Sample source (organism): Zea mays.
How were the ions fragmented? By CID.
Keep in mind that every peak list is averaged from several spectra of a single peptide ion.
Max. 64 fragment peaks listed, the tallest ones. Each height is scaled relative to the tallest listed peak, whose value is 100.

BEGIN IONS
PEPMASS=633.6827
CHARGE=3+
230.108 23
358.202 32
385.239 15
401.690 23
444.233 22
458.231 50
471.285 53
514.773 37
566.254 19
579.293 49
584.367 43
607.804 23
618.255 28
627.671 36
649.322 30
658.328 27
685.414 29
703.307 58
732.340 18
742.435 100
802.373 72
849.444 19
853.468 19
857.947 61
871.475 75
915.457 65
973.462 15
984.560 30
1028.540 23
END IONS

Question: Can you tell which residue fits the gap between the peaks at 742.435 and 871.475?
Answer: The gap comes to 129.040. The residue that fits is glutamate (E), residue mass 129.043.

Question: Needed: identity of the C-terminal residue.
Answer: Asparagine [N].

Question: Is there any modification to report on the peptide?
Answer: Yes. The peptide carries the following: deamidation on N3.

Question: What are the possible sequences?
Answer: ALN(+0.98)EHHVLLEGTLLKPN (confidence 99%)

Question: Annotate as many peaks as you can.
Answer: 230.108 [y2]; 358.202 [y3]; 385.239 [internal GTLL]; 401.690 [b7^2]; 458.231 [b8^2]; 471.285 [y4]; 514.773 [b9^2]; 566.254 [b5]; 579.293 [b10^2]; 584.367 [y5]; 607.804 [b11^2]; 627.671 [parent-H2O^3]; 649.322 [b12-H2O^2]; 658.328 [b12^2]; 685.414 [y6]; 703.307 [b6]; 742.435 [y7]; 802.373 [b7]; 849.444 [y15-NH3^2]; 853.468 [y8-H2O]; 857.947 [y15^2]; 871.475 [y8]; 915.457 [b8]; 984.560 [y9]; 1028.540 [b9]

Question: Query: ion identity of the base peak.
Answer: m/z 742.435 is identified as y7, representing the last 7 residues (GTLLKPN), charge 1+.

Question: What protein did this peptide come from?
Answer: Fructose-bisphosphate aldolase, cytoplasmic isozyme (P08440), residues 211 to 227.

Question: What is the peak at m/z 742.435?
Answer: m/z 742.435 is due to y7, that is, the last 7 residues (GTLLKPN), charge 1+.

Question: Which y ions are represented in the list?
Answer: y2, y3, y4, y5, y6, y7, y8, y9 and y15.